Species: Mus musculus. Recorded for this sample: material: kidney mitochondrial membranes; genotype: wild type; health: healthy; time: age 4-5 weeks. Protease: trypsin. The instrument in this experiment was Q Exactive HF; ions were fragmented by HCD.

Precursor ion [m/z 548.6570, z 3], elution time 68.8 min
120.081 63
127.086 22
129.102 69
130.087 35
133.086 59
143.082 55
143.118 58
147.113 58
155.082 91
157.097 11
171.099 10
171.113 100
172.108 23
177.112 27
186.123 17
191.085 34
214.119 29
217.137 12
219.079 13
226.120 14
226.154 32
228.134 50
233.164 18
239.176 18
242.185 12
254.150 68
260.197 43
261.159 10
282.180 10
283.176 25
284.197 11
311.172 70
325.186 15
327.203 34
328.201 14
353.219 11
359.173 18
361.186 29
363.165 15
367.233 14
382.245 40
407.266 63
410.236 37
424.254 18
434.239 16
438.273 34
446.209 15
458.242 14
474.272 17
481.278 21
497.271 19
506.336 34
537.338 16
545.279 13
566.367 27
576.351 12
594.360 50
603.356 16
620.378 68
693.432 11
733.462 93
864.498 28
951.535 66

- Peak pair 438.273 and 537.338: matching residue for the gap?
  The peaks are 99.065 apart, matching valine (V) with residue mass 99.068.

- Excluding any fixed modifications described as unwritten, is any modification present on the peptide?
  Modifications to report: none.

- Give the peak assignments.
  [(147.11, "y1 +K"), (260.20, "y2 +L"), (407.27, "y3 +F"), (506.34, "y4 +V"), (620.38, "y5 +N"), (733.46, "y6 +L"), (367.23, "y6++"), (864.50, "y7 +M"), (951.54, "y8 +S"), (171.11, "b2 +VA"), (284.20, "b3 +L"), (438.27, "b5 +PG"), (537.34, "b6 +V"), (594.36, "b7 +G"), (693.43, "b8 +V"), (129.10, "y1-H2O"), (130.09, "y1-NH3"), (242.19, "y2-H2O"), (603.36, "y5-NH3"), (576.35, "b7-H2O"), (143.12, "a2"), (566.37, "a7"), (127.09, "PG-CO internal"), (155.08, "PG internal"), (157.10, "GV internal"), (186.12, "NV-CO internal"), (191.09, "SM-CO internal"), (214.12, "NV internal"), (219.08, "SM internal"), (228.13, "LN internal"), (233.16, "FL-CO internal"), (254.15, "PGV internal"), (261.16, "FL internal"), (282.18, "ALP internal"), (311.17, "PGVG internal"), (327.20, "LNV internal"), (359.17, "MLN internal"), (361.19, "NVF internal"), (446.21, "SMLN internal"), (458.24, "MLNV internal"), (474.27, "LNVF internal"), (497.27, "PGVGVS internal"), (120.08, "imm F")]

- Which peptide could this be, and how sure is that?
  * VALPGVGVSMLNVFLK | confident, 99%

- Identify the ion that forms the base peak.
  Peak m/z 171.113 -> b2: the first 2 residues (VA), charge 1+.

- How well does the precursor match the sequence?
  +0.7 ppm, based on a calculated m/z of 548.6566.